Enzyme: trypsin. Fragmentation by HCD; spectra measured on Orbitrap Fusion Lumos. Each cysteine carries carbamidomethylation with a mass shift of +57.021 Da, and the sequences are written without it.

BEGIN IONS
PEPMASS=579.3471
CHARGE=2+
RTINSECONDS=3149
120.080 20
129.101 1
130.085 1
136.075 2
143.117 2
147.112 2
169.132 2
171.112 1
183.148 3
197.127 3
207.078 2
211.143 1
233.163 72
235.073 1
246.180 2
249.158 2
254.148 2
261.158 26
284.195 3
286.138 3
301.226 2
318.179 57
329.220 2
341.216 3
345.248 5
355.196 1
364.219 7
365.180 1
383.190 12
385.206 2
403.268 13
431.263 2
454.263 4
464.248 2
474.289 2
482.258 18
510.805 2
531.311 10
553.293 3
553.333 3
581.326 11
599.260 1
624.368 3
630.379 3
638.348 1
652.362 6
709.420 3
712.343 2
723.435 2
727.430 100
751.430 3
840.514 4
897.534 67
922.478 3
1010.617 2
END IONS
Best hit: FIGLPVGEVVK
Probability: 99%
PTMs: none
Molecular formula: C56H92N12O14
Mass error: -5.1 ppm
Intensity explained: 90%
Order taken from the database: none
Peak annotations: 120.080 is imm(F), 129.101 is y1-18, 130.085 is y1-17, 143.117 is internal IG-28, 147.112 is y1, 169.132 is internal PV-28, 171.112 is internal IG, 183.148 is internal LP-28, 197.127 is internal PV, 211.143 is internal LP, 233.163 is a2, 246.180 is y2, 254.148 is internal PVG, 261.158 is b2, 284.195 is internal IGL, 286.138 is internal VGE, 318.179 is b3, 345.248 is y3, 364.219 is y7^2, 383.190 is internal PVGE, 385.206 is internal VGEV, 403.268 is a4, 431.263 is b4, 474.289 is y4, 482.258 is internal PVGEV, 531.311 is y5, 581.326 is internal PVGEVV, 630.379 is y6, 709.420 is y7-18, 727.430 is y7, 840.514 is y8, 897.534 is y9, 1010.617 is y10